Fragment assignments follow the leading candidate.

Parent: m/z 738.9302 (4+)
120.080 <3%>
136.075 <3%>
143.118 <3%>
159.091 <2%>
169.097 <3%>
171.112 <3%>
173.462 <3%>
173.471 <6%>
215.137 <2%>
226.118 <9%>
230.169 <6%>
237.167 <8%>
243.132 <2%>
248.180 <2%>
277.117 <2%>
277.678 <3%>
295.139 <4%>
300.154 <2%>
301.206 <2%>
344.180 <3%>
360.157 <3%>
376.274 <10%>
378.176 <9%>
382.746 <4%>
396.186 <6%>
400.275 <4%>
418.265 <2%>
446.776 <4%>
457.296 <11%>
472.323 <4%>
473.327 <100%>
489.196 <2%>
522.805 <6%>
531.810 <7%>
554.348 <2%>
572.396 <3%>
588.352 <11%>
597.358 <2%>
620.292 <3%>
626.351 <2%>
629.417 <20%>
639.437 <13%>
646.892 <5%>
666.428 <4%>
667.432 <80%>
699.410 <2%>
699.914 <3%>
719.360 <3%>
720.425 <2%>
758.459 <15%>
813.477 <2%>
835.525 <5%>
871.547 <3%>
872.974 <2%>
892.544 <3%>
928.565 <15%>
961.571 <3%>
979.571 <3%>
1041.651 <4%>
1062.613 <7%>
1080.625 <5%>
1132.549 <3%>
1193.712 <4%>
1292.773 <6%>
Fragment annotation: 376.274 [y1 +K[+229.1629]], 473.327 [y2 +P], 237.167 [y2++], 572.396 [y3 +V], 629.417 [y4 +G], 758.459 [y5 +E], 871.547 [y6 +I], 928.565 [y7 +G], 1041.651 [y8 +I], 301.206 [b1 +[+229.1629]-A], 400.275 [b2 +V], 457.296 [b3 +G], 554.348 [b4 +P], 667.432 [b5 +I], 835.525 [b7 +PA], 892.544 [b8 +G], 979.571 [b9 +S], 1080.625 [b10 +T], 1193.712 [b11 +L], 1292.773 [b12 +V], 961.571 [b9-H2O], 1062.613 [b10-H2O], 639.437 [a5], 143.118 [internal IG-CO], 169.097 [internal PA], 171.112 [internal IG], 215.137 [internal TL], 226.118 [internal PAG], 243.132 [internal EL], 277.117 [internal FE], 300.154 [internal GIE], 344.180 [internal TEL], 120.080 [immonium F], 230.169 [tag ion]
Top candidate: [+229.1629]-AVGPIPAGSTLVFETELIGIEGVPK[+229.1629] (0.99)
Calculated mass: 2951.6989 Da
Precursor error: -2.4 ppm
Bond coverage: 19 of 24
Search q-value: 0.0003
Precursor neutral mass: 2951.692 Da
Residues whose order the peaks leave open: P6-A7, F13-L17

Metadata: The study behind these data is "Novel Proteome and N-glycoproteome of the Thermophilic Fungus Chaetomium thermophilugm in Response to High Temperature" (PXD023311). The sample analysed here came from Thermochaetoides thermophila. Conditions of this sample: strain: CGMCC 3.17990; material: mycelium; medium: CCM medium; time: 3 days growth; temperature: 30, 50 and 55 °C mixed in one TMT set; fraction: 7. The protease here was trypsin. The fragmentation method was HCD, and the measurements were made on Q Exactive Plus.